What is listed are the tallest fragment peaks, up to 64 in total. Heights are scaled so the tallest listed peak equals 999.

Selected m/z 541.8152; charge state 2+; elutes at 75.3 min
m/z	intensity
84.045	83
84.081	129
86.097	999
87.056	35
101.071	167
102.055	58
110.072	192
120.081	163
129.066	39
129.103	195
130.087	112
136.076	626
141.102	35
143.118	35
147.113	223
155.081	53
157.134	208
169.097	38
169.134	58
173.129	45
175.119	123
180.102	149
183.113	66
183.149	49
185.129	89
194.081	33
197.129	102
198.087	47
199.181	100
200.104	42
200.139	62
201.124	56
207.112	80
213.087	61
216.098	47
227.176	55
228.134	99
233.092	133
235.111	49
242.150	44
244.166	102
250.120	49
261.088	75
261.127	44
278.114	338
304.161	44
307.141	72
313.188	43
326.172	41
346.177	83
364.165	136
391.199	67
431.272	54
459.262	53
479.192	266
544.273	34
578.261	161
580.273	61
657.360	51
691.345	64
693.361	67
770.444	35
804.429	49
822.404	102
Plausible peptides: {"LAQILNDAPK": "99%"}
Modified residues: none
Molecular formula: C48H83N13O15
Precursor mass error: +2.5 ppm
Bond coverage: 6 of 9
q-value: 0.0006
From protein: Nucleoporin Nup54 alpha-helical domain-containing protein (npp-1, Q9U3B9)
Location: 400-409
Species: Caenorhabditis elegans
Measured neutral mass: 1081.616 Da
Order taken from the database: L1-A2, N6-A8
Assignments: 147.113 y1 | 244.166 y2 | 544.273 y5 | 657.360 y6 | 770.444 y7 | 185.129 b2 | 313.188 b3 | 129.103 y1-18 | 130.087 y1-17 | 157.134 a2 | 84.045 Imm-Q-17 | 84.081 Imm-K-17 | 86.097 Imm-L/I | 87.056 Imm-N | 101.071 Imm-Q

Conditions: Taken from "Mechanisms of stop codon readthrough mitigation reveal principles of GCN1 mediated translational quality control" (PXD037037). Organisms in this study: Caenorhabditis elegans and Homo sapiens. Protease used: trypsin. The peptide ions were fragmented by HCD; the mass spectrometer was Q Exactive HF.